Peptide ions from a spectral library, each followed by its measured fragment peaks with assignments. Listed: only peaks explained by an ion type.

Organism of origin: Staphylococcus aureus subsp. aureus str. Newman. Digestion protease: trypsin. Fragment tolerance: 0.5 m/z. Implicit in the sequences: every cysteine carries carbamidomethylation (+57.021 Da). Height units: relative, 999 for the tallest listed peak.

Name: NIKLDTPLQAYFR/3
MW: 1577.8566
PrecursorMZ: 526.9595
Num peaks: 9
391.87 393 b7^2+
447.99 547 y7^2+
485.28 274 y3
512.32 532 b9^2+
547.84 154 b10^2+
556.27 999 y4
676.35 193 y11^2+
684.40 545 y5
895.62 99 b8
Certainty: confident, 99%

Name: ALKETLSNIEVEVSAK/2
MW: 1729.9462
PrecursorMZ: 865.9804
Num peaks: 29
305.13 84 y3
404.21 136 y4
442.22 145 b4
533.33 132 y5
543.32 77 b5
632.40 162 y6
638.50 91 b6-H2O
656.41 280 b6
725.50 88 b7-H2O
743.51 198 b7
761.47 332 y7
764.77 72 y14-H2O^2+
774.07 999 y14^2+
856.86 191 p-H2O^2+
874.57 96 y8
970.56 121 b9
988.54 323 y9
1075.61 982 y10
1076.61 164 y10 13C
1188.68 381 y11
1189.69 82 y11 13C
1198.68 156 b11
1289.74 566 y12
1290.74 185 y12 13C
1327.78 142 b12
1400.79 82 y13-H2O
1418.73 480 y13
1419.72 127 y13 13C
1426.83 157 b13
Certainty: confident, 99%

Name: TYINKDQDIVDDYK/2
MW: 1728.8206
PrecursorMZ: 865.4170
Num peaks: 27
310.13 487 y2
425.16 298 y3
540.32 350 y4
619.75 146 y10^2+
620.44 124 b5
639.34 406 y5
676.97 634 y11^2+
733.39 769 y12^2+
735.46 319 b6
752.45 677 y6
753.52 98 y6 13C
815.12 107 y13^2+
856.20 308 p-H2O^2+
978.39 816 b8
995.49 308 y8
1091.67 275 b9
1092.71 133 b9 13C
1110.60 999 y9
1173.76 135 b10-NH3
1190.73 325 b10
1238.67 326 y10
1305.75 457 b11
1352.77 624 y11
1420.82 958 b12
1421.89 120 b12 13C
1465.94 128 y12
1583.82 156 b13
Certainty: confident, 99%